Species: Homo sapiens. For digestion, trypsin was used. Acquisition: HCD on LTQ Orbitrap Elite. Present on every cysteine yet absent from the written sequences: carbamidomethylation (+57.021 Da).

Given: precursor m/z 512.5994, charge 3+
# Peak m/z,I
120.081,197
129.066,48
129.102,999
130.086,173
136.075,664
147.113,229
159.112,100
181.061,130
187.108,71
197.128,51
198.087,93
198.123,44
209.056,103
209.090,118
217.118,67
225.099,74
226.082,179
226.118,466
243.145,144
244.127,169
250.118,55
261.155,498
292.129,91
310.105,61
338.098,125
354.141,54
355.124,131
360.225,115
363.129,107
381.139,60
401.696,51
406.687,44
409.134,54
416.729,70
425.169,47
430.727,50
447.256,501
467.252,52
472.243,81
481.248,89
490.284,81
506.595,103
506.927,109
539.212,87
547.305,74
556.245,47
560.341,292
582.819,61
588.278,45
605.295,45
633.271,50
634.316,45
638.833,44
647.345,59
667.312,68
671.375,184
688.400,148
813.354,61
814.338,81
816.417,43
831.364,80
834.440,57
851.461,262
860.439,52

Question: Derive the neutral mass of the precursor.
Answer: 1534.776 Da; that is (m/z − 1.00728) times 3.

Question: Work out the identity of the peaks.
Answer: 147.113 y1+, 261.155 y2+, 360.225 y3+, 447.256 y4+, 560.341 y5+, 688.400 y6+, 851.461 y7+, 490.284 y8++, 547.305 y9++, 582.819 y10++, 647.345 y11++, 129.102 y1-H2O+, 130.086 y1-NH3+, 243.145 y2-H2O+, 244.127 y2-NH3+, 671.375 y6-NH3+, 834.440 y7-NH3+, 638.833 y11-NH3++, 225.099 b2-H2O+, 226.082 b2-NH3+, 354.141 b3-H2O+, 355.124 b3-NH3+, 667.312 b6-H2O+, 831.364 b7-NH3+, 506.595 prec-H2O+++, 506.927 prec-NH3+++, 159.112 internal-SV-CO, 187.108 internal-SV, 292.129 internal-YQ, 136.075 imm. Y

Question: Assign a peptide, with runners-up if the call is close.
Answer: QNEANKYQISVNK
P(correct): 99%

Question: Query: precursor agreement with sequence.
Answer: Error in ppm: +1.6 (calculated m/z 512.5986).

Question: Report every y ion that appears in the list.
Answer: y1, y2, y3, y4, y5, y6, y7, y8, y9, y10 and y11.